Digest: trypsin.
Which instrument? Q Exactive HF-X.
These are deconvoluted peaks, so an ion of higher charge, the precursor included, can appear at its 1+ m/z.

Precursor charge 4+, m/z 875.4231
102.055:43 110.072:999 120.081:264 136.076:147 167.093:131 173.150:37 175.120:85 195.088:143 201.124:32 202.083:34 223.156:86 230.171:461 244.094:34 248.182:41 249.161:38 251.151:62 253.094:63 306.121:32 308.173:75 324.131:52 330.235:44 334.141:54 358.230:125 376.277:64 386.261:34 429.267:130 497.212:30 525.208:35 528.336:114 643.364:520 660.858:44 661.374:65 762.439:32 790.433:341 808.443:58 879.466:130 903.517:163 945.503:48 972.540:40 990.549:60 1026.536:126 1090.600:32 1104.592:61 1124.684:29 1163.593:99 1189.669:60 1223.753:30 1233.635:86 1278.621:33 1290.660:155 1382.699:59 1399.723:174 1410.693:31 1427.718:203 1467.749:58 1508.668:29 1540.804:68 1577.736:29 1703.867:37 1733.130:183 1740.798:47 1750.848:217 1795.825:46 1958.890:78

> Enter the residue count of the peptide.
27 residues.

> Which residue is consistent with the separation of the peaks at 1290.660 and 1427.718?
The residue matching the gap of 137.058 is histidine (H), residue mass 137.059.

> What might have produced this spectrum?
(+229.16)-QAVDFLSNEGHIYSTVDDDHFK(+229.16)STDAE
Confidence: almost certain

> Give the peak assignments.
879.47 y6, 1026.54 y7, 1163.59 y8, 1278.62 y9, 1508.67 y11, 1795.83 y14, 1958.89 y15, 358.23 b1, 429.27 b2, 528.34 b3, 643.36 b4, 790.43 b5, 903.52 b6, 990.55 b7, 1104.59 b8, 1233.64 b9, 1290.66 b10, 1427.72 b11, 1540.80 b12, 1703.87 b13, 972.54 b7-H2O, 1410.69 b11-NH3, 330.24 a1, 762.44 a5, 1399.72 a11, 167.09 internal-GH-CO, 195.09 internal-GH, 201.12 internal-LS, 202.08 internal-SN, 223.16 internal-HI-CO, 244.09 internal-NE, 251.15 internal-HI, 253.09 internal-DH, 306.12 internal-EGH-H2O, 308.17 internal-GHI, 324.13 internal-EGH, 661.37 internal-K(+229.16)STD, 102.06 imm E, 110.07 imm H, 120.08 imm F, 136.08 imm Y, 230.17 intact tag

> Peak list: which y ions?
y6, y7, y8, y9, y11, y14 and y15.